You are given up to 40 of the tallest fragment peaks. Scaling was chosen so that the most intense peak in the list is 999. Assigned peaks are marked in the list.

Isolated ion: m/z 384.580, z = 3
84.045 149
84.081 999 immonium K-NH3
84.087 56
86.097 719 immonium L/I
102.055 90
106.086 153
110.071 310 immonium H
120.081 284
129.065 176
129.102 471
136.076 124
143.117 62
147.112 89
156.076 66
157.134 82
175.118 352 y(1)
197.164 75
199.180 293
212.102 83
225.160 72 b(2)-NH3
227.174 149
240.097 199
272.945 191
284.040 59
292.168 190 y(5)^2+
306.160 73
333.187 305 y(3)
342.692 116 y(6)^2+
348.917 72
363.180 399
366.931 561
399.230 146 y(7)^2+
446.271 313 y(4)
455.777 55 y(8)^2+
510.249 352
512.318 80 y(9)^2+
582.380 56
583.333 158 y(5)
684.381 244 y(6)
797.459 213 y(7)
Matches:
1. KLILTHISAR (0.99)
Modified residues: none; Intensity explained: 49%; Cleavages seen: 8 of 9; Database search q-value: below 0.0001; Protein match: Ribonuclease Z (rnz, A0ABM5LYM2); Protein positions: 264-273; Order not shown by the fragments: S8-A9

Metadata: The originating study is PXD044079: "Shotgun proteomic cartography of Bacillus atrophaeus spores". Derived from Bacillus atrophaeus ATCC 9372. Sample details: strain: ATCC 9372; material: spores; extract: SDS-PAGE single band, trypsin digest. The enzyme used for digestion was trypsin. These spectra were measured on Q Exactive HF.